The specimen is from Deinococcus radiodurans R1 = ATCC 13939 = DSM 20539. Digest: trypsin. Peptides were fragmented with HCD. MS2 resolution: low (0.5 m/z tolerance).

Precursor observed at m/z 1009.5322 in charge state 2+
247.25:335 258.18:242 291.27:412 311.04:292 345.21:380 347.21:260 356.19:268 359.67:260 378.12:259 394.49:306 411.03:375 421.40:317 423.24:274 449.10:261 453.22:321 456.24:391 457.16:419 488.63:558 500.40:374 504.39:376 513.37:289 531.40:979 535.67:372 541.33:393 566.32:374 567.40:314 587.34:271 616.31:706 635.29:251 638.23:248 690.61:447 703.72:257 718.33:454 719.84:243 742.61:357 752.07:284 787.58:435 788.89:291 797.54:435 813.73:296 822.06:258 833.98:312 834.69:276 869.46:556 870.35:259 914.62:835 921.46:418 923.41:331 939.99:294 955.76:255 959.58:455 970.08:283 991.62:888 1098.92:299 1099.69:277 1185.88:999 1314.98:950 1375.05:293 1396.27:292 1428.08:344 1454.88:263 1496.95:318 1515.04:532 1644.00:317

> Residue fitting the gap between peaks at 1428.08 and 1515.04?
Observed difference: 86.96. Matching residue: serine (S). Residue mass: 87.03.

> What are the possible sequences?
1. FVAGESIESAIQAVQALER (confidence 99%)

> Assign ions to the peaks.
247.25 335 b2
258.18 242 unassigned
291.27 412 unassigned
311.04 292 unassigned
345.21 380 unassigned
347.21 260 a4
356.19 268 unassigned
359.67 260 unassigned
378.12 259 unassigned
394.49 306 unassigned
411.03 375 unassigned
421.40 317 unassigned
423.24 274 unassigned
449.10 261 unassigned
453.22 321 unassigned
456.24 391 unassigned
457.16 419 unassigned
488.63 558 y4
500.40 374 unassigned
504.39 376 b5
513.37 289 unassigned
531.40 979 unassigned
535.67 372 unassigned
541.33 393 unassigned
566.32 374 unassigned
567.40 314 unassigned
587.34 271 unassigned
616.31 706 y5
635.29 251 unassigned
638.23 248 unassigned
690.61 447 unassigned
703.72 257 unassigned
718.33 454 unassigned
719.84 243 unassigned
742.61 357 unassigned
752.07 284 unassigned
787.58 435 unassigned
788.89 291 unassigned
797.54 435 unassigned
813.73 296 y15-H2O++
822.06 258 unassigned
833.98 312 unassigned
834.69 276 unassigned
869.46 556 unassigned
870.35 259 unassigned
914.62 835 y8
921.46 418 unassigned
923.41 331 unassigned
939.99 294 unassigned
955.76 255 unassigned
959.58 455 unassigned
970.08 283 unassigned
991.62 888 b10
1098.92 299 y10
1099.69 277 unassigned
1185.88 999 y11
1314.98 950 y12
1375.05 293 unassigned
1396.27 292 unassigned
1428.08 344 y13
1454.88 263 unassigned
1496.95 318 unassigned
1515.04 532 y14
1644.00 317 y15

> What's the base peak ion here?
You are looking at y11 at m/z 1185.88, which corresponds to the last 11 residues (SAIQAVQALER), charge 1+.

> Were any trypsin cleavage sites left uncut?
Zero missed sites.

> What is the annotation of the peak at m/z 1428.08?
m/z 1428.08 corresponds to y13, i.e. the last 13 residues (IESAIQAVQALER), charge 1+.